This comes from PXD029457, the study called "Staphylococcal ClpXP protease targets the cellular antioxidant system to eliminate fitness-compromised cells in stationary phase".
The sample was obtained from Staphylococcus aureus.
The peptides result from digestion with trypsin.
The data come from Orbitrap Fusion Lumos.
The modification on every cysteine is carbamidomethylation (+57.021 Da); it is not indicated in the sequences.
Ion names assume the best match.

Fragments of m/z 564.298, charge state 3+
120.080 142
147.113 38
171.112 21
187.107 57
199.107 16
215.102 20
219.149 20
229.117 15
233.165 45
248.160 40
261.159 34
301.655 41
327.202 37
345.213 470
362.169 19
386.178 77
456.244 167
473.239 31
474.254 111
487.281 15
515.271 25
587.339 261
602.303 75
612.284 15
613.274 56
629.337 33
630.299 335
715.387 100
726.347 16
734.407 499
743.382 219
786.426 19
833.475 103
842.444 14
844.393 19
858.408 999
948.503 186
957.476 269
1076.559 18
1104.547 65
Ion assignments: 858.408 b7 | 734.407 y6 | 345.213 y3 | 630.299 b5 | 957.476 b8 | 587.339 y5 | 743.382 b6 | 948.503 y8 | 456.244 y4-H2O | 120.080 imm F | 474.254 y4 | 833.475 y7 | 715.387 a6 | 386.178 b3 | 602.303 a5 | 1104.547 b9 | 187.107 int(DV-CO) | 613.274 b5-NH3 | 233.165 int(FI-CO) | 248.160 y2 | 147.113 y1 | 327.202 y3-H2O | 261.159 int(FI) | 473.239 int(PFID) | 515.271 int(NRPF) | 171.112 int(PT-CO) | 215.102 int(DV) | 362.169 int(DVF) | 199.107 int(PT) | 229.117 y4-NH3 2+ | 612.284 b5-H2O
Candidate peptides:
#1 DNRPFIDVFLEPTK: very high
Modifications: none
Bonds covered: 10 of 13
Measured neutral mass: 1689.872 Da
Specificity: one end was not made by the enzyme